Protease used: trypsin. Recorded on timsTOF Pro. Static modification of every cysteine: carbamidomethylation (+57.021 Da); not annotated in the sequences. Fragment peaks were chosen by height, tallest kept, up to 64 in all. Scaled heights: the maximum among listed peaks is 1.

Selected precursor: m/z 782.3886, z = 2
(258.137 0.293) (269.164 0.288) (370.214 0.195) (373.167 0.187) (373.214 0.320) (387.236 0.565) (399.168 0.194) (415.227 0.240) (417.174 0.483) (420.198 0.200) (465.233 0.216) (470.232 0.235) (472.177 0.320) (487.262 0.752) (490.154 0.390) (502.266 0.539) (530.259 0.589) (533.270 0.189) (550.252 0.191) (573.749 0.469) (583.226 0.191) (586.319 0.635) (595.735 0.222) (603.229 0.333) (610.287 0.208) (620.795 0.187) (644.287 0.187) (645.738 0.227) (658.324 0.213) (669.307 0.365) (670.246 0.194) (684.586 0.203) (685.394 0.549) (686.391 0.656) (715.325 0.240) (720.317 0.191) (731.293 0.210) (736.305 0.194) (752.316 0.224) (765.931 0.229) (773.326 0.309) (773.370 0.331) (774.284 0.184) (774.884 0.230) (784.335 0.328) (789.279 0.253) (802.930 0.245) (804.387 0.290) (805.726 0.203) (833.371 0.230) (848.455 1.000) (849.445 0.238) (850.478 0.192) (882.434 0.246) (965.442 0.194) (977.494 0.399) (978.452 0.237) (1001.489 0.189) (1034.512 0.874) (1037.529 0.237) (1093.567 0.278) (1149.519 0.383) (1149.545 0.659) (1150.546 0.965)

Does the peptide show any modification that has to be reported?
No.

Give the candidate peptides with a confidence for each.
IGMIDGEYVVNPTR
Estimated probability: 0.99
Close rivals: none found

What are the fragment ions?
- 373.21: y(3)+
- 487.26: y(4)+
- 586.32: y(5)+
- 685.39: y(6)+
- 848.46: y(7)+
- 977.49: y(8)+
- 1034.51: y(9)+
- 1149.55: y(10)+
- 530.26: b(5)+
- 978.45: b(9)+
- 470.23: y(4)-NH3+
- 502.27: a(5)+
- 417.17: int. GMID

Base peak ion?
The ion at m/z 848.455 is y(7)+, corresponding to the last 7 residues (YVVNPTR), charge 1+.

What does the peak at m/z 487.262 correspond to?
m/z 487.262, ion y(4)+, the last 4 residues (NPTR), charge 1+.

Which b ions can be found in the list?
b5 and b9.